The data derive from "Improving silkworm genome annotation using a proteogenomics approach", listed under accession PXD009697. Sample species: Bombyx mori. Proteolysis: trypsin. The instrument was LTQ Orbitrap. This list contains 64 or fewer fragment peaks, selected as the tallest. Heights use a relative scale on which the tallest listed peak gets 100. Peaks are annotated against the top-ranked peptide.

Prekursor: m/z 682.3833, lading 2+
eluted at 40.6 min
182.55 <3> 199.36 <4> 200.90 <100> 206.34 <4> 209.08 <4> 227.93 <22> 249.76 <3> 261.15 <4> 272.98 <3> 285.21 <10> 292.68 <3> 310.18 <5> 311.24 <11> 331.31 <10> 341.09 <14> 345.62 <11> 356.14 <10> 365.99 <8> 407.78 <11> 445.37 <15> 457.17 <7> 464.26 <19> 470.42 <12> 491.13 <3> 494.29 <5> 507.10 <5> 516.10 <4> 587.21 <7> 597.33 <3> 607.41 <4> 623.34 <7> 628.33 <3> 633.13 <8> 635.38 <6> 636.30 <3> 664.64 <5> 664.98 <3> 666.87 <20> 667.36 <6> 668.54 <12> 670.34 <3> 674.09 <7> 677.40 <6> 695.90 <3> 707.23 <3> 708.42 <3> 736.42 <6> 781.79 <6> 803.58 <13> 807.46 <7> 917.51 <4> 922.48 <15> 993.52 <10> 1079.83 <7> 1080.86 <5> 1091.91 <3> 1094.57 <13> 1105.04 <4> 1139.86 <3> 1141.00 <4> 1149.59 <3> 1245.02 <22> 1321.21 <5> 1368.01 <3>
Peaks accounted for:
310.18 → y_2 +YK
494.29 → y_4 +AI
623.34 → y_5 +E
736.42 → y_6 +I
807.46 → y_7 +A
922.48 → y_8 +D
993.52 → y_9 +A
1094.57 → y_10 +T
597.33 → y_11 2+ +V
628.33 → b_7
What it could be:
1) LGVTADAIEAIYK (highly likely, 90%)
PTMs: none; Molecular formula: C62H102N14O20; Theoretical neutral mass: 1362.7395 Da; Backbone bonds with an ion: 9 of 12; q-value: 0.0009; From protein: Large ribosomal subunit protein uL18 (RpL5, O76190); Protein positions: 229-241